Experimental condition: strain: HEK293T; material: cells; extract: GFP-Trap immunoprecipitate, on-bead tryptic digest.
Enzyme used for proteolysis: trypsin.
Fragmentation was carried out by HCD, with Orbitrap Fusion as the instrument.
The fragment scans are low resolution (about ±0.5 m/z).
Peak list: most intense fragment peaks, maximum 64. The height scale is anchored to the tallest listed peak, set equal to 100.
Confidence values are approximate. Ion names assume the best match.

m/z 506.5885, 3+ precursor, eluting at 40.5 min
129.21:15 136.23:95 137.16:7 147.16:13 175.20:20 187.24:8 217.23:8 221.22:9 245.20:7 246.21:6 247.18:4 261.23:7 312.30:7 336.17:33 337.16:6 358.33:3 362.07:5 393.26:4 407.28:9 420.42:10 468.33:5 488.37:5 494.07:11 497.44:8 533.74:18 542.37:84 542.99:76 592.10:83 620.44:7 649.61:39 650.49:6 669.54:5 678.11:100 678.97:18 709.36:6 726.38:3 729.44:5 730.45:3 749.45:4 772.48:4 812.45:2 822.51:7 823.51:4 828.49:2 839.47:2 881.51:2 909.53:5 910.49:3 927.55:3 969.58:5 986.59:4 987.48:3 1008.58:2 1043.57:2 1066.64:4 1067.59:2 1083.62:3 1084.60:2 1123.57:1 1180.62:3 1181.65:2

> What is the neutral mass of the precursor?
By the relation M = (m/z − 1.00728) × 3, M is 1516.744 Da.

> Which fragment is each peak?
y1 = 175.20, y2 = 312.30, y3 = 468.33, y5 = 726.38, y6 = 839.47, y6²⁺ = 420.42, y7 = 986.59, y7²⁺ = 494.07, y8 = 1083.62, y8²⁺ = 542.37, y9²⁺ = 592.10, y10²⁺ = 649.61, y11²⁺ = 678.11, b2 = 221.22, b3 = 336.17, y5-NH3 = 709.36, y6-NH3 = 822.51, y7-NH3 = 969.58, y8-NH3 = 1066.64, a4 = 407.28, y8-H2O²⁺ or y8-NH3²⁺ = 533.74, imm Y = 136.23, y6-NH3 iso1 = 823.51, y7 iso1 = 987.48, y8-NH3 iso1 = 1067.59, y8 iso1 = 1084.60

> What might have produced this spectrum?
* YGDVPFIEERHR: 99%

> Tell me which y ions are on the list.
y1, y2, y3, y5, y6, y7, y8, y9, y10 and y11.

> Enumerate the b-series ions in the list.
b2 and b3.

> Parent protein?
CTP synthase 2 (CTPS2, Q9NRF8), residues 468 to 479.

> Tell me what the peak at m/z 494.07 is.
Ion y7²⁺ is the peak at m/z 494.07: the last 7 residues (FIEERHR), charge 2+.